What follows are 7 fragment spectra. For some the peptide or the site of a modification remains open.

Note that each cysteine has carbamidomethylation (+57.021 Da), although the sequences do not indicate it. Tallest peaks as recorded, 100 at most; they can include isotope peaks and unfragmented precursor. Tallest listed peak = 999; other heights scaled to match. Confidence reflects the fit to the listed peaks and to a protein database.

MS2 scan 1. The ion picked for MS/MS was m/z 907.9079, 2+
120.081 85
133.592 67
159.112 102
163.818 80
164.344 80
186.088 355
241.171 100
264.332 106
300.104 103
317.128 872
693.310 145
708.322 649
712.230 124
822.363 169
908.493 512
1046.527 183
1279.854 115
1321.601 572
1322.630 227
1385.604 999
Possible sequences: {"QGMLPM[Oxidation]TFANPADYDK": "90%"}
Modifications: oxidation on M6; Error: -0.1 ppm; Share of listed intensity explained: 70%; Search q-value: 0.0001; Protein match: Aconitate hydratase, mitochondrial (LOC113494725, A0A7E5VL02)
Peaks accounted for:
y6	708.322
y7	822.363
y12	1385.604
y12^2+	693.310
b2	186.088
b3	317.128
y12-CH4SO	1321.601
b3-NH3	300.104
imm F	120.081

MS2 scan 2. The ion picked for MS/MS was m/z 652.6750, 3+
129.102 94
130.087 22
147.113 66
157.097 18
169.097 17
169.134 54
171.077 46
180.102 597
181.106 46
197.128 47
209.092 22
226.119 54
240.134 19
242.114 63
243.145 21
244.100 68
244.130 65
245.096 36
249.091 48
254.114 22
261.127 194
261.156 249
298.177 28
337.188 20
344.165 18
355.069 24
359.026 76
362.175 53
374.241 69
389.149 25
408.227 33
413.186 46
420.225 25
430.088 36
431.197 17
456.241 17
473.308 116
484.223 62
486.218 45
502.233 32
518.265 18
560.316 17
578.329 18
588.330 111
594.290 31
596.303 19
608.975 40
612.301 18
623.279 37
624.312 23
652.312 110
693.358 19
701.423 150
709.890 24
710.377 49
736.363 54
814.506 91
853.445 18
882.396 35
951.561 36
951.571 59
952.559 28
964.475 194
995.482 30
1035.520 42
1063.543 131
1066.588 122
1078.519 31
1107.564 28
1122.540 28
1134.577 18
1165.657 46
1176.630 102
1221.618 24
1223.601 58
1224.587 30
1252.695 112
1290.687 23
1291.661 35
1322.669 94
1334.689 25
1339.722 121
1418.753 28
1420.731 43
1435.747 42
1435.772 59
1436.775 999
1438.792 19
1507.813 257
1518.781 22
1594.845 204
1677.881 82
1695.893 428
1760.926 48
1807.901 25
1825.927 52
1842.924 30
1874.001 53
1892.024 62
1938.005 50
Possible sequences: {"LM[Oxidation]TSAPSSVDHIIDVINK": "99%"}
Modifications: oxidation on M2; Error: -0.1 ppm; Share of listed intensity explained: 50%; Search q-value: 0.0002; Protein match: Luciferin 4-monooxygenase-like (LOC113493425, A0A7E5VFZ4)
Peaks accounted for:
y1	147.113
y2	261.156
y3	374.241
y4	473.308
y5	588.330
y6	701.423
y7	814.506
y8	951.561
y9	1066.588
y10	1165.657
y11	1252.695
y12	1339.722
y13	1436.775
y14	1507.813
y15	1594.845
y17	1842.924
b2	261.127
b3	362.175
y1-H2O	129.102
y1-NH3	130.087
y2-H2O	243.145
y2-NH3	244.130
y13-H2O	1418.753
y13-H2O^2+	709.890
y13-NH3^2+	710.377
b2-CH4SO	197.128
b3-CH4SO	298.177
b3-H2O	344.165
b4-H2O	431.197
b5-H2O	502.233
b11-CH4SO	1078.519
b15-CH4SO	1518.781
int. AP	169.097
int. M[Oxidation]T	249.091
int. PSSVD	486.218
int. PSSVDH	623.279
y8 13C	952.559

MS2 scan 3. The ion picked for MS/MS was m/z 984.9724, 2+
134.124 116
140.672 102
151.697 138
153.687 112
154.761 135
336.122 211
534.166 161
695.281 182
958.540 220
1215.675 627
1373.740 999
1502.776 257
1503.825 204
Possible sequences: {"TSM[Oxidation]MEGTGSLEQQLATLR": "75%", "TSMM[Oxidation]EGTGSLEQQLATLR": "10%"}
The peaks do not settle the modification site.
Protein match: Spectrin alpha chain isoform X1 (LOC113494614, A0A7E5VKL6)
Peaks accounted for, taking the likeliest candidate:
y8	958.540
y11	1215.675
y13	1373.740
y14	1502.776
b3	336.122

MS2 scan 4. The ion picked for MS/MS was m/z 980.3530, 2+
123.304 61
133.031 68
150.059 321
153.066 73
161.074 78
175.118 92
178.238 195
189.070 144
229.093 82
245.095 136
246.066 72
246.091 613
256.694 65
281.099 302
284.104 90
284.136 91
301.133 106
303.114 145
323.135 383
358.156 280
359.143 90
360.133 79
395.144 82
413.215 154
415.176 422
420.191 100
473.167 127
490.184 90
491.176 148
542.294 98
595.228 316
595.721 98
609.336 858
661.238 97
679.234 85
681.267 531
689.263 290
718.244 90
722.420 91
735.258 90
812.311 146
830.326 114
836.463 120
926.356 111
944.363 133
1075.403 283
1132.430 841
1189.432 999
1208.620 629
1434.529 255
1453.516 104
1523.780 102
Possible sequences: {"EPNPM[Oxidation]GGMGGMGGMGGMGGMM": "75%", "EPNPMGGM[Oxidation]GGMGGMGGMGGMM": "10%"}
The peaks do not settle the modification site.
Protein match: Heat shock protein 60 (LOC113503680, A0A7E5WLA2)
Peaks accounted for, taking the likeliest candidate:
y1	150.059
y2	281.099
y4	395.144
b8	830.326
b10	944.363
b11	1075.403
b12	1132.430
b16	1434.529
b3-H2O	323.135
b4-H2O	420.191
b7-H2O	681.267
b8-H2O	812.311
b10-H2O	926.356
int. GM-CO	161.074
int. GM	189.070
int. PM[Oxidation]	245.095
int. GGM	246.091
int. GGMG	303.114

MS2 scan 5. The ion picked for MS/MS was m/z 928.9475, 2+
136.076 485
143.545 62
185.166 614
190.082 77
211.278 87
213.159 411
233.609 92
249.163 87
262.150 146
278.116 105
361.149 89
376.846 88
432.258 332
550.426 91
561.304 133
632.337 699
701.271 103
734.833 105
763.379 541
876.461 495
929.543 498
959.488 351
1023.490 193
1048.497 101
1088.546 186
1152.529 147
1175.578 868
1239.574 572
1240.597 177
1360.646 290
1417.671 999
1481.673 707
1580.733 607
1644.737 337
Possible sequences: {"VIYGGGASEM[Oxidation]LMAEAVSR": "99%"}
Modifications: oxidation on M10; Error: -0.2 ppm; Share of listed intensity explained: 82%; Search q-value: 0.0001; Protein match: T-complex protein 1 subunit beta (LOC113508363, A0A7E5X1U5)
Peaks accounted for:
y2	262.150
y4	432.258
y5	561.304
y6	632.337
y7	763.379
y8	876.461
y9	1023.490
y10	1152.529
y11	1239.574
y15	1481.673
y16	1644.737
b2	213.159
y10-CH4SO	1088.546
y11-CH4SO	1175.578
y14-CH4SO	1360.646
y15-CH4SO	1417.671
y16-CH4SO	1580.733
a2	185.166
int. YGG	278.116
imm Y	136.076

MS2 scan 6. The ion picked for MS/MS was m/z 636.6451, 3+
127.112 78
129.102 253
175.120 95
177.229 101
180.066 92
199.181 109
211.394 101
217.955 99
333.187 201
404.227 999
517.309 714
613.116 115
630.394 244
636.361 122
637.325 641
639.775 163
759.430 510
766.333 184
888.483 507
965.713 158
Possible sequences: {"LKDQMM[Oxidation]EQEELIAGTR": "45%", "LKDQM[Oxidation]MEQEELIAGTR": "45%"}
The peaks do not settle the modification site.
Protein match: Kinesin-like protein (LOC113504608, A0A7E5WR31)
Peaks accounted for, taking the likeliest candidate:
y1	175.120
y3	333.187
y4	404.227
y5	517.309
y6	630.394
y7	759.430
y8	888.483
b10^2+	639.775

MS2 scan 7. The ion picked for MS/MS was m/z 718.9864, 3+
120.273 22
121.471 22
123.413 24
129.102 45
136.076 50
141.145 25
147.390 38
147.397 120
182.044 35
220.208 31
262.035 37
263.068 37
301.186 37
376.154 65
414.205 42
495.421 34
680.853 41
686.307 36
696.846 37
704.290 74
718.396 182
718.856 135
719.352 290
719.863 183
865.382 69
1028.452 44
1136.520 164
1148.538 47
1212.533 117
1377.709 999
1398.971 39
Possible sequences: {"DM[Oxidation]LAEQPAAPSYGSAAQM[Oxidation]ER": "90%"}
Modifications: oxidation on M2 and oxidation on M18; Error: +0.7 ppm; Share of listed intensity explained: 16%; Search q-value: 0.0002; Protein match: Transcription elongation regulator 1 isoform X1 (LOC113507925, A0A7E5X0I1)
Peaks accounted for:
y8	865.382
y9	1028.452
y11	1212.533
b2	263.068
b3	376.154
b6	704.290
y11-CH4SO	1148.538
imm Y	136.076

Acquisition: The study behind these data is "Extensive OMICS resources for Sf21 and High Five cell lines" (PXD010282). Species in the dataset: Spodoptera frugiperda and Trichoplusia ni. The enzyme used for digestion was trypsin. These are deconvoluted peaks, so an ion of higher charge, the precursor included, can appear at its 1+ m/z.